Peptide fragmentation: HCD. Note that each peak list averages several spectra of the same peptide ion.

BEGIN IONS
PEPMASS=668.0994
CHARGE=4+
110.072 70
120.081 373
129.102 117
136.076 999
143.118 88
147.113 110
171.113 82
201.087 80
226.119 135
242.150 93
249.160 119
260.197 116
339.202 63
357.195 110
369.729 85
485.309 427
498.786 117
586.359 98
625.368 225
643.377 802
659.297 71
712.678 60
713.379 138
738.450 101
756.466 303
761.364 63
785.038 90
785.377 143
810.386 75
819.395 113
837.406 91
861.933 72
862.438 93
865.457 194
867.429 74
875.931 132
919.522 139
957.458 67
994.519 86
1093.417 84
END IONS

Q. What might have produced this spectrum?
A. EAFGC[Carbamidomethyl]REQDKIVGFLYLGTPQLK (very high)

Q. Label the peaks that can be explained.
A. immonium Y (136.076), y6 (643.377), y4 (485.309), immonium F (120.081), y7 (756.466), y6-H2O (625.368), y8 (919.522), int(PQ) (226.119), b15++ (875.931), y1-H2O (129.102), y2 (260.197), b14++ (819.395), y1 (147.113), y7-H2O (738.450), y5 (586.359), int(QL) (242.150), int(LG-CO) (143.118), y7-H2O++ (369.729), int(LG) (171.113), b2 (201.087), b14-H2O++ (810.386), b15-NH3++ (867.429), b11-NH3++ (659.297), b16++ (957.458), int(PQL) (339.202)

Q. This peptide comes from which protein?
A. Putative NAD(P)H nitroreductase YdjA (ydjA, P0ACY1), residues 144 to 166.

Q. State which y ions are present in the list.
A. y1, y2, y4, y5, y6, y7 and y8.

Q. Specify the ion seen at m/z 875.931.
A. m/z 875.931, ion b15++, the first 15 residues (EAFGCREQDKIVGFL), charge 2+.